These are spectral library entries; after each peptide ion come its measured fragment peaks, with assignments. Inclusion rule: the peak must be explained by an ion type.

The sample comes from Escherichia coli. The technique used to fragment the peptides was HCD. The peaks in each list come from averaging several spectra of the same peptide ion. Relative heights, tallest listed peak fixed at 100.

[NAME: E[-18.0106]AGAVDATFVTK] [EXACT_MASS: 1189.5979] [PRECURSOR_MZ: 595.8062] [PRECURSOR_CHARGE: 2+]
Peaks
84.05;22.7 "a1", 84.08;56.1 "imm K-NH3", 120.08;56.2 "imm F", 129.10;77.8 "y1-H2O",
130.09;24.0 "y1-NH3", 147.11;41.5 "y1", 155.08;25.7 "a2", 212.10;30.4 "a3",
240.10;14.9 "b3", 248.16;34.0 "y2", 283.14;78.0 "a4", 311.14;100.0 "b4",
347.23;24.9 "y3", 382.21;18.4 "y7-H2O 2+", 666.39;22.2 "y6", 781.41;70.6 "y7",
880.48;32.4 "y8"
How sure: 99%